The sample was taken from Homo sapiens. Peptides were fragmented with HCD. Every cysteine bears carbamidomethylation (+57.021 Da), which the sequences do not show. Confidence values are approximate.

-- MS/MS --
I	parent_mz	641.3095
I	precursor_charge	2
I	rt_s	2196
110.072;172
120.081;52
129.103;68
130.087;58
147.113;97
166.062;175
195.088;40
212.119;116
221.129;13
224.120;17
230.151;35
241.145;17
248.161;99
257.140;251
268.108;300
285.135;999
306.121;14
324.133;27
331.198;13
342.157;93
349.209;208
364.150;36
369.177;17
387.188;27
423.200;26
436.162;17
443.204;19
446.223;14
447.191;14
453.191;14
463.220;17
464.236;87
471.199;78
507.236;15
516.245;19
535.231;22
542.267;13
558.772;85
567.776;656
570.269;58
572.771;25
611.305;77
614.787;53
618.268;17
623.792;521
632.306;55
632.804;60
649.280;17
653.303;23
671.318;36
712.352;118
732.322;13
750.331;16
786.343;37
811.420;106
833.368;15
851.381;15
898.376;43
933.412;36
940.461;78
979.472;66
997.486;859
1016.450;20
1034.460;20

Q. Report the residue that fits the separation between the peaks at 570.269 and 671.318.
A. The spacing of 101.049 matches threonine (T), whose residue mass is 101.048.

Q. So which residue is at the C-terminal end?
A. Lysine, written K.

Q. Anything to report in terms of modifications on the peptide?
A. No, none.

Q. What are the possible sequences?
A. FHGEVTFDTTK
Confidence: 99%

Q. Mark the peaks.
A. 110.072 imm. H, 120.081 imm. F, 129.103 y(1)-H2O, 130.087 y(1)-NH3, 147.113 y(1), 195.088 int HG, 230.151 y(2)-H2O, 248.161 y(2), 257.140 a(2), 285.135 b(2), 306.121 int HGE-H2O, 324.133 int HGE, 331.198 y(3)-H2O, 342.157 b(3), 349.209 y(3), 364.150 int TFD, 387.188 int GEVT, 423.200 int HGEV, 443.204 a(4), 446.223 y(4)-H2O, 453.191 b(4)-H2O, 463.220 int VTFD, 464.236 y(4), 471.199 b(4), 558.772 y(10)-H2O 2+, 567.776 y(10) 2+, 570.269 b(5), 611.305 y(5), 632.306 precursor-H2O 2+, 632.804 precursor-H2O 2+ isotope, 653.303 b(6)-H2O, 671.318 b(6), 712.352 y(6), 811.420 y(7), 933.412 b(8), 940.461 y(8), 979.472 y(9)-H2O, 997.486 y(9), 1016.450 b(9)-H2O, 1034.460 b(9)

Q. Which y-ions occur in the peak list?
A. y1, y2, y3, y4, y5, y6, y7, y8, y9 and y10.

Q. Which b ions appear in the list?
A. b2, b3, b4, b5, b6, b8 and b9.

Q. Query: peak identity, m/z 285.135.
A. The identity of the m/z 285.135 peak is b(2): the first 2 residues (FH), charge 1+.